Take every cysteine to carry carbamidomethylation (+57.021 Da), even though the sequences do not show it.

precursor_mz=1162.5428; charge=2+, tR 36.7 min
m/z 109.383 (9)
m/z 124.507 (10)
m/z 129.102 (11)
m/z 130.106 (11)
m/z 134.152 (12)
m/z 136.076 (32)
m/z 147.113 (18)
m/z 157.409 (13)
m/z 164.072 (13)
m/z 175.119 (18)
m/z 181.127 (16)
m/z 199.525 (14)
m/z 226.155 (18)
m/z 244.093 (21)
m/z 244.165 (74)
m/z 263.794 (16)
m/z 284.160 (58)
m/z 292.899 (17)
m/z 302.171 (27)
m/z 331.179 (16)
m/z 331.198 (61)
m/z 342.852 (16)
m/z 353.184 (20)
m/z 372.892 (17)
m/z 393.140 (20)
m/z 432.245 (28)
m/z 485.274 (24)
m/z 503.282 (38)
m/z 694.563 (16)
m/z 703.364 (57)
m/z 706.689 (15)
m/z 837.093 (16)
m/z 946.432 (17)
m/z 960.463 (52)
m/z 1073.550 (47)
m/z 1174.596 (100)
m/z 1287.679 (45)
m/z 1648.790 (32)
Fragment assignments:
| m/z | ion |
|---|---|
| 129.102 | y_1-18 |
| 147.113 | y_1 |
| 226.155 | y_2-18 |
| 244.093 | internal NE |
| 244.165 | y_2 |
| 284.160 | b_3-18 |
| 302.171 | b_3 |
| 331.198 | y_3 |
| 432.245 | y_4 |
| 485.274 | y_5-18 |
| 503.282 | y_5 |
| 703.364 | y_7 |
| 946.432 | y_17^2 |
| 960.463 | y_9 |
| 1073.550 | y_10 |
| 1174.596 | y_11 |
| 1287.679 | y_12 |
| 1648.790 | y_15 |
Possible identities:
#1 LSTMNESNCITLEQGE(+14.02)ATSPK | strong, 85%
#2 anything else | very weak, 15%
Modifications: methylation on E16
Calculated mass: 2323.0672 Da
Bond coverage: 13 of 20
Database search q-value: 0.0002

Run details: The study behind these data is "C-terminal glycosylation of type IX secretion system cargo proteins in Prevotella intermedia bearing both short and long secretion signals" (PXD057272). Sample organism: Prevotella intermedia ATCC 25611 = DSM 20706. Sample details: strain: ATCC 25611; medium: brain-heart infusion and tryptic soy broth with hemin, vitamin K and cysteine; time: 24 h growth. Proteolysis: trypsin. Acquisition was done on Orbitrap Fusion Lumos.